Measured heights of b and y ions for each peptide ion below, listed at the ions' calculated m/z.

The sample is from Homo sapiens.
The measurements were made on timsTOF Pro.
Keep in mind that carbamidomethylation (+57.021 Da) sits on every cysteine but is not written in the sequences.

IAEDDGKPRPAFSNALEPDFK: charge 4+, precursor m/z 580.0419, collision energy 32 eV
(409.21 | 580) y3
(506.26 | 122) y4
(635.30 | 832) y5
(692.85 | 1000) b13^2
(729.34 | 794) b7
(748.39 | 907) y6
(749.87 | 785) b14^2
(794.91 | 486) y14^2
(841.93 | 720) b16^2
(982.50 | 393) b9
(1079.55 | 523) b10
(1102.53 | 580) y20^2
(1498.73 | 505) b14

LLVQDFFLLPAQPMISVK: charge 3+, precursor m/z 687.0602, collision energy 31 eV
(716.40 | 1000) b6
(802.45 | 327) y7
(803.44 | 739) y14^2
(973.54 | 529) y17^2
(1089.63 | 588) b9
(1257.72 | 333) b11

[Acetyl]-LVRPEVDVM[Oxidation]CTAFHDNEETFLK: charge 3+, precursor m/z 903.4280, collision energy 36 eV
(508.31 | 811) y4
(637.36 | 614) y5
(857.41 | 917) b14^2
(914.92 | 432) b15^2
(995.47 | 515) y8
(1100.98 | 955) y18^2
(1100.99 | 485) b18^2
(1151.51 | 545) b19^2
(1225.04 | 1000) b20^2
(1281.59 | 485) b21^2
(1358.64 | 561) b11

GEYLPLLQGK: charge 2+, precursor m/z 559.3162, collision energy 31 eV
(332.19 | 516) y3
(350.13 | 653) b3
(445.28 | 782) y4
(558.36 | 289) y5
(655.41 | 1000) y6
(673.36 | 209) b6
(768.50 | 436) y7
(786.44 | 227) b7
(931.56 | 209) y8

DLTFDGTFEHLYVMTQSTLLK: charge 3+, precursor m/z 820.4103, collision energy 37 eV
(373.28 | 539) y3
(790.47 | 1000) y7
(855.45 | 859) y14^2
(921.51 | 664) y8
(934.48 | 453) y16^2
(992.00 | 922) y17^2
(1065.53 | 680) y18^2
(1116.06 | 789) y19^2
(1296.72 | 422) y11

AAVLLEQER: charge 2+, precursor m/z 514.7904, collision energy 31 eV
(242.15 | 179) b3
(304.16 | 173) y2
(355.23 | 240) b4
(432.22 | 322) y3
(561.26 | 1000) y4
(674.35 | 170) y5
(787.43 | 997) y6
(854.46 | 194) b8
(886.50 | 725) y7
(957.54 | 155) y8

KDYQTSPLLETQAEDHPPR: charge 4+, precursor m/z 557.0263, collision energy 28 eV
(272.17 | 656) y2
(369.22 | 564) y3
(407.19 | 460) b3
(411.20 | 797) y7^2
(506.28 | 601) y4
(590.27 | 681) y10^2
(621.31 | 1000) y5
(636.30 | 466) b5
(646.82 | 589) y11^2
(703.36 | 564) y12^2
(723.33 | 546) b6
(750.35 | 503) y6
(751.88 | 761) y13^2
(821.39 | 650) y7
(933.47 | 564) b8
(1046.55 | 362) b9
(1050.50 | 429) y9
(1292.62 | 344) y11